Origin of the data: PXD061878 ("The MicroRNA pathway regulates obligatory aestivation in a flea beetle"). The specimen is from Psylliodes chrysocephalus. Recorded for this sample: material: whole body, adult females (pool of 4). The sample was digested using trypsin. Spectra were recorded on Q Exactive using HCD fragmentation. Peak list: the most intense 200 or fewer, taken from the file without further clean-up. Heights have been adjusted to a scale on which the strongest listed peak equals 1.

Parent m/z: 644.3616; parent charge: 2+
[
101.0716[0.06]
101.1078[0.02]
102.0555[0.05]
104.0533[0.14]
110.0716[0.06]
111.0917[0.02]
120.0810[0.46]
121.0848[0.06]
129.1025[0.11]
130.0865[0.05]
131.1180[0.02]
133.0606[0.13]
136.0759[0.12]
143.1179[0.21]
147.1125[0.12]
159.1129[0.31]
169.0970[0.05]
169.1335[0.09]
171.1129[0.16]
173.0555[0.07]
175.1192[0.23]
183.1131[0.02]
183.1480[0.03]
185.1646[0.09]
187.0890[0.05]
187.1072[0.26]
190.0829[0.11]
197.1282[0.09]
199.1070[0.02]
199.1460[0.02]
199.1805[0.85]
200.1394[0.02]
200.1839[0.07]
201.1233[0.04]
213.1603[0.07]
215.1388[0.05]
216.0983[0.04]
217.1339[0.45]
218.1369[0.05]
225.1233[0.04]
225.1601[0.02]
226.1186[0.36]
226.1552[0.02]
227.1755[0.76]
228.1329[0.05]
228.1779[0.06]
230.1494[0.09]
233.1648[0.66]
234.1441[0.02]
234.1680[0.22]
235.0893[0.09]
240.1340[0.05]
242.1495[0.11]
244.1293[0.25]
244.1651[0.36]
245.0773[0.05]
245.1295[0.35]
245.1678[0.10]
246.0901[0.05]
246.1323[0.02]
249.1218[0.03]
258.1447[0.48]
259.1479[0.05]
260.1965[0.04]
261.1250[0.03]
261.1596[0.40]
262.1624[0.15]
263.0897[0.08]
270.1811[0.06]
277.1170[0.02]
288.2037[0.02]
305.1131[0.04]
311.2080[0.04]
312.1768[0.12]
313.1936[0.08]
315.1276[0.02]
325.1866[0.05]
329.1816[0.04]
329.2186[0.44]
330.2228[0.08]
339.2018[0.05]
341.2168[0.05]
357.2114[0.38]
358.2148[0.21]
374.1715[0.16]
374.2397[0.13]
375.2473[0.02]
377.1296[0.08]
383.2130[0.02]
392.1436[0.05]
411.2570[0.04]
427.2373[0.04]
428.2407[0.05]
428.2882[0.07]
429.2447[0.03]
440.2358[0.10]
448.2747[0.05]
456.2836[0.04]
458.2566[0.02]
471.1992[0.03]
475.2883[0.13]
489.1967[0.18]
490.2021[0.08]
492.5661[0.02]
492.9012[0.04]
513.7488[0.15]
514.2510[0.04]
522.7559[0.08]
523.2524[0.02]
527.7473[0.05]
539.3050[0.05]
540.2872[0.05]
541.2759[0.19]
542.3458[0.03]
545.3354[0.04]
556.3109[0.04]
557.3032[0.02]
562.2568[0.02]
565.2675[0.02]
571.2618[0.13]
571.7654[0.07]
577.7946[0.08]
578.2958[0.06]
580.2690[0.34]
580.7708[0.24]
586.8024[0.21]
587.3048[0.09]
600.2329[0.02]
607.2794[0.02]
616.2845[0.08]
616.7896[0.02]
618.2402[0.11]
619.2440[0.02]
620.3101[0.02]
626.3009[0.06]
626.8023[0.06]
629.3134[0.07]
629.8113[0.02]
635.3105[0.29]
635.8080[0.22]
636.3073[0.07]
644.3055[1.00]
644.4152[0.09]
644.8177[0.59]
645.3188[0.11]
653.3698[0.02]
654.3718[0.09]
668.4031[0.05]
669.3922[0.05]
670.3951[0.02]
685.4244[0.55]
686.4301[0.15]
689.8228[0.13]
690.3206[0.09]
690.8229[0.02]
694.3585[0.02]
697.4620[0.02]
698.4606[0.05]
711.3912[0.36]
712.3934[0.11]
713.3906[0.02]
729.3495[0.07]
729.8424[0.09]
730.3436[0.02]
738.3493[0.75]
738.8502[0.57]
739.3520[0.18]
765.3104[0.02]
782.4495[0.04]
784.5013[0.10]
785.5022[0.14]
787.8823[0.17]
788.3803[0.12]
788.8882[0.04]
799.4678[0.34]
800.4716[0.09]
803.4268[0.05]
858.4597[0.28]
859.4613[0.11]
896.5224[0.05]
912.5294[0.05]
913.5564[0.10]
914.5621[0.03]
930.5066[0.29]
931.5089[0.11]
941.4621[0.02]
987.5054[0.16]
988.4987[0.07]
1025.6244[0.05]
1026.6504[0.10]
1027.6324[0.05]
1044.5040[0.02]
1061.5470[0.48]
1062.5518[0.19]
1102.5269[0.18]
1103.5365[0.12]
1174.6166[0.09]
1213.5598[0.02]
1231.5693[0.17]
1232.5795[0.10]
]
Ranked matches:
#1 ILMMNPLTNLK: 0.95
Modifications: none; Chemical formula: C57H102N14O15S2; Error: -0.3 ppm; Bonds covered: 8 of 10; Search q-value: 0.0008; Source protein: Carboxypeptidase (PSYICH_LOCUS1623, A0A9P0G8G1); Residues: 215-225; Protein's organism: Psylliodes chrysocephalus
Fragment ions:
101.1078 → Imm-K
104.0533 → Imm-M
129.1025 → y1-18
130.0865 → y1-17
147.1125 → y1
199.1805 → a2
200.1839 → a2 iso1
227.1755 → b2
228.1779 → b2 iso1
260.1965 → y2
325.1866 → internal-NPL
329.1816 → internal-LTN
357.2114 → y3-17
374.2397 → y3
377.1296 → internal-MMN
458.2566 → y4-17
475.2883 → y4
668.4031 → y6-17
685.4244 → y6
686.4301 → y6 iso1
799.4678 → y7
800.4716 → y7 iso1
930.5066 → y8
931.5089 → y8 iso1
1061.5470 → y9
1062.5518 → y9 iso1